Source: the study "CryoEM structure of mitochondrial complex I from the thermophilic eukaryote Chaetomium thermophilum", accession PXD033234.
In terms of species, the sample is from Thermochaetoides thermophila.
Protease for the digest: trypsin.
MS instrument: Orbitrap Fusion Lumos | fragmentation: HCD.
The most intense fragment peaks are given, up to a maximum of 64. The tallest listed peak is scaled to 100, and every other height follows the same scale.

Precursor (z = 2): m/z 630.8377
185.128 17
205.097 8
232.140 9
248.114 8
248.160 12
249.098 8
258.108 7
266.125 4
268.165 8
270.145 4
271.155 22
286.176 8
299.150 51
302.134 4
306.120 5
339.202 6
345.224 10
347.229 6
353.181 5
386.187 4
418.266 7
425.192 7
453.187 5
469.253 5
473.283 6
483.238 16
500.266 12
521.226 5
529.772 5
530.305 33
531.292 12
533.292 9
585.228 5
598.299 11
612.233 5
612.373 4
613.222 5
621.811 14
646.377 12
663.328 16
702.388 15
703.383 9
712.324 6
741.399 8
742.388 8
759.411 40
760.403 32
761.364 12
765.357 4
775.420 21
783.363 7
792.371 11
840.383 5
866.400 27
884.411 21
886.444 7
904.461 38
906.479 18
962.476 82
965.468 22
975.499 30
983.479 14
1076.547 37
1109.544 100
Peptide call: ALTAEELDAVTK
Confidence: 99%
Next best: none close
PTMs: none; Mass error: -0.0 ppm; Intensity explained: 23%; Bonds covered: 9 of 11; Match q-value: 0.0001; From protein: Putative dynein intermediate chain protein (CTHT_0056990, G0SCF1); Protein positions: 213-224; Organism: Chaetomium thermophilum; Observed mass: 1259.661 Da; Residues whose order the peaks leave open: A1-L2, T11-K12
Ion assignments: 185.128: b2+ | 248.160: y2+ | 268.165: b3-H2O+ | 286.176: b3+ | 302.134: int TAE | 339.202: b4-H2O+ | 347.229: y3+ | 418.266: y4+ | 529.772: y10-H2O++ | 533.292: y5+ | 646.377: y6+ | 775.420: y7+ | 886.444: y8-H2O+ | 904.461: y8+ | 975.499: y9+ | 1076.547: y10+
Probably mixed in: SSLGEHTATVFGATGQLGR [z=3] - 232.140: y2+ | 345.224: y3+ | 473.283: y4+ | 530.305: y5+ | 702.388: y7+ | 712.324: b7+ | 759.411: y8+ | 783.363: b8+ | 884.411: b9+ | 906.479: y9+ | 983.479: b10+